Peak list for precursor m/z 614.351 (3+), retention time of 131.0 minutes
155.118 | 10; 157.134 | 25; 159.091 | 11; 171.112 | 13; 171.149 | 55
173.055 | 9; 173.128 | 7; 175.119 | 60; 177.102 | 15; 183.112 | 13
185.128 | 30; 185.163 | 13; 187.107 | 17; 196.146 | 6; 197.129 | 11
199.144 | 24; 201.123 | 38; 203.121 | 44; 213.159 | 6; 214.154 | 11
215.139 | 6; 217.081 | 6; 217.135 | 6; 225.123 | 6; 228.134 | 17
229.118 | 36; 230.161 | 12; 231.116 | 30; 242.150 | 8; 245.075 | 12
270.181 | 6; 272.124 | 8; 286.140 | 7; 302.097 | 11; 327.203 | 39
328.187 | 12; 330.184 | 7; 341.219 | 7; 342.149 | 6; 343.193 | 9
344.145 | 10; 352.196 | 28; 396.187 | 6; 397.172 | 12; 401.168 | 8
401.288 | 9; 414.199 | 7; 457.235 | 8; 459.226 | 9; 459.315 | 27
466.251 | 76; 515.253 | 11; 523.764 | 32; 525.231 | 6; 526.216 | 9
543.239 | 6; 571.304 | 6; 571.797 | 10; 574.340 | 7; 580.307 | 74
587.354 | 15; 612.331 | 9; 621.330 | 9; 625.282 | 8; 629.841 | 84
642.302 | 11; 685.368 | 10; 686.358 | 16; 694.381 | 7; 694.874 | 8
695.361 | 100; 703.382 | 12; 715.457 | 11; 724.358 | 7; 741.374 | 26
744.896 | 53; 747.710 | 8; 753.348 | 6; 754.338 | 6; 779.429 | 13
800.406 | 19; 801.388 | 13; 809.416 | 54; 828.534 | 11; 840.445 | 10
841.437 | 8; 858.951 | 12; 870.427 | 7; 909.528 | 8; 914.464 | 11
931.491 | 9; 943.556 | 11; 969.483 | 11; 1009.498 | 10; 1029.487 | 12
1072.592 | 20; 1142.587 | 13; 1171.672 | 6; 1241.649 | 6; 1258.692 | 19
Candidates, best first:
1. LAVGLESVEDLKADLLR	99%
PTMs: none | Backbone bonds with an ion: 13 of 16 | From protein: O-succinylhomoserine sulfhydrylase (metB, Q1LKJ0) | Location: 382-398 | Taxon: Cupriavidus metallidurans | Neutral mass: 1840.031 Da
Ions assigned: a2 at 157.134, y1 at 175.119, b2 at 185.128, int(AVG) at 228.134, int(VGL) at 270.181, b4 at 341.219, int(VED) at 344.145, y3 at 401.288, y5 at 587.354, y11-NH3++ at 621.330, y11++ at 629.841, y12-H2O++ at 685.368, y12++ at 694.381, y6 at 715.457, y14++ at 779.429, y7 at 828.534, y8 at 943.556, y9 at 1072.592, y10 at 1171.672, y11 at 1258.692

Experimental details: The sample was taken from Cupriavidus metallidurans CH34. The protein sample was treated with trypsin for digestion. Fragmentation: HCD; instrument: Orbitrap Exploris 480.